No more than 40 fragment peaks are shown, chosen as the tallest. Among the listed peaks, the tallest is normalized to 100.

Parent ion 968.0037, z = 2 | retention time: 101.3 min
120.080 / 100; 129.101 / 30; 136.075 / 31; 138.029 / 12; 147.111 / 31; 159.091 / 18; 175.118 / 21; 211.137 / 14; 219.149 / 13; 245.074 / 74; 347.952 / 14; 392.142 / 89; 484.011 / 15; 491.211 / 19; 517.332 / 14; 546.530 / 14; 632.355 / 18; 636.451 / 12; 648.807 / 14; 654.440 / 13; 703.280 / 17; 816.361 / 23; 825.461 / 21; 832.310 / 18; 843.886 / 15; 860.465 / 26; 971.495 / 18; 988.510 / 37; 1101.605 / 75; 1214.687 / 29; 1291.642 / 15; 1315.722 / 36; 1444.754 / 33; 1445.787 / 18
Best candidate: DEFVETILQDLDTLGVK (99%)
Calculated mass: 1933.9884 Da; Bond coverage: 9 of 16; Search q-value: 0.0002; Protein match: glutamate--tRNA ligase (AXG93_3217s1490, A0A176VXX8); Residues: 262-278; Order not shown by the fragments: D1-E2, E5-T6, L8-Q9, D10-L11, T13-V16
Identified fragments: 120.080: immonium F; 129.101: y1-H2O; 147.111: y1; 245.074: b2; 392.142: b3; 491.211: b4; 517.332: y5; 632.355: y6; 703.280: b6-H2O; 860.465: y8; 971.495: y9-NH3; 1101.605: y10; 1214.687: y11

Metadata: The sample comes from Marchantia polymorpha. The sample: run type: fraction series; material: thallus with rhizoids; pooled conditions: Tak-1, Tak-2, Mpfer-1, Mpmri-1; extract: strong cation exchange fractionation; fraction: SCX fraction 8. The proteins were cleaved with trypsin. How were the spectra acquired? On Q Exactive Plus, using HCD.